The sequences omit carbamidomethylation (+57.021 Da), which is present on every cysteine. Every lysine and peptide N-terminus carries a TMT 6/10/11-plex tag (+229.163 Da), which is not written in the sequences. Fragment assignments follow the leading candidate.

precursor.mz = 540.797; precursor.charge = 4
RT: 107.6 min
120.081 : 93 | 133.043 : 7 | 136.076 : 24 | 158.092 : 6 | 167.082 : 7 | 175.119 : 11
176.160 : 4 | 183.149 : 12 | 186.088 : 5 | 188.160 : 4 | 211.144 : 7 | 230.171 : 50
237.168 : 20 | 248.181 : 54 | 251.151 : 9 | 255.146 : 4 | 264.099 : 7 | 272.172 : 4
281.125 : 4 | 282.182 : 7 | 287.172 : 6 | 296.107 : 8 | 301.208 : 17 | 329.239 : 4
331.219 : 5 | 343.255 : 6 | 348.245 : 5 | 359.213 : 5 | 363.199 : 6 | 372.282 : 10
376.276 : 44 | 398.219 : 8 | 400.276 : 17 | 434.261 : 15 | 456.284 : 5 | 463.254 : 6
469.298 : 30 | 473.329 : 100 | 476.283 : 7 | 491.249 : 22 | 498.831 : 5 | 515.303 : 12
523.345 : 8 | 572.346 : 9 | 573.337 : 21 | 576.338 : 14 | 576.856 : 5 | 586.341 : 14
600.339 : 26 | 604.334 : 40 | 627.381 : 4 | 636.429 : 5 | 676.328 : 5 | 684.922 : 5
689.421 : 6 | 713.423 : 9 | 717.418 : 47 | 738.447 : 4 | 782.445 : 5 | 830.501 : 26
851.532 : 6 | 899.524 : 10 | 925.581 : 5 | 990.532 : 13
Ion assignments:
y_1 +K: 376.276
y_2 +P: 473.329
y_2²⁺: 237.168
b_1 +T: 331.219
b_2 +C: 491.249
b_3 +L: 604.334
b_4 +L: 717.418
b_5 +I: 830.501
b_6 +C: 990.532
a_2: 463.254
a_3: 576.338
a_4: 689.421
int(NA-CO): 158.092
int(NA): 186.088
imm. F: 120.081
imm. C(cam): 133.043
imm. Y: 136.076
intact tag: 230.171
Call: TCLLICYTTNAFPK
Posterior probability: 99%
Other possibilities: none close
Theoretical neutral mass: 2159.1525 Da; Organism: Mus musculus

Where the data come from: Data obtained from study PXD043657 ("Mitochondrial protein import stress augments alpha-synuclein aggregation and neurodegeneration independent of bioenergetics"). Derived from Mus musculus. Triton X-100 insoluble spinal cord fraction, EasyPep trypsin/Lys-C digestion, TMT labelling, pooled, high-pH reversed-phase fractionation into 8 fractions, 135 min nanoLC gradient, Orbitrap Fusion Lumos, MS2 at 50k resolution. Experimental condition: material: spinal cord, Triton X-100 insoluble fraction; extract: 0.5% Triton X-100 insoluble fraction. Enzymatic digestion was performed using trypsin. Measurements were performed with Orbitrap Fusion Lumos as the instrument.